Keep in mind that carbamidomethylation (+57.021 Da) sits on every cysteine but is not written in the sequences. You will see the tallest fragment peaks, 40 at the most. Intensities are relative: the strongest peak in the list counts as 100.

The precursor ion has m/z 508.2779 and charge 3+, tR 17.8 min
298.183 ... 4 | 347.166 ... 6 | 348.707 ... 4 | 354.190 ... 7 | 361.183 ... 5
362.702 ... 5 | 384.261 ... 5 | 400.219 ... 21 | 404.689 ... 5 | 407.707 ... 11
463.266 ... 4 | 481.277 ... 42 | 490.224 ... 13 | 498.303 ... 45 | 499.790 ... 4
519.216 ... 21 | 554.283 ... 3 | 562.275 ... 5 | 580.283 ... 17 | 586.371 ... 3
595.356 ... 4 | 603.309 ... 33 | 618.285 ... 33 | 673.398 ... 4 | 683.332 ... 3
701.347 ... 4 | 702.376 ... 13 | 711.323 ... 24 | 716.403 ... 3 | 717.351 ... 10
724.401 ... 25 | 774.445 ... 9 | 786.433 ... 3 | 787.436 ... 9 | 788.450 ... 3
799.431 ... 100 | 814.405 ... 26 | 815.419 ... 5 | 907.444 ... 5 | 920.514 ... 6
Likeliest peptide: KALANPEPVIEDAR (99%)
Formula: C66H111N19O22; Calculated monoisotopic mass: 1521.8151 Da; Mass error: -2.1 ppm; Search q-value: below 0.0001; Protein: Alkyl hydroperoxide reductase AhpD (ahpD, Q1DC08); Order not shown by the fragments: K1-A4, D12-R14
Assigned peaks: 361.183 y3, 490.224 y4, 603.309 y5, 702.376 y6, 799.431 y7, 400.219 y7++, 384.261 b4, 498.303 b5, 595.356 b6, 298.183 b6++, 724.401 b7, 362.702 b7++, 920.514 b9, 481.277 b5-NH3, 354.190 b7-NH3++, 554.283 internal PVIED
Probably co-isolated: GHGISQMPVVGDDGR (3+, m/z 508.91): 347.166 y3, 519.216 y5, 580.283 b6, 618.285 y6, 711.323 b7, 717.351 y7, 814.405 y8, 907.444 b9

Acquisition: This sample is of Myxococcus xanthus DK 1622 origin. Experimental condition: strain: DK1622 background; material: cells. Protease for the digest: trypsin. Recorded with HCD fragmentation (instrument: Orbitrap Exploris 480).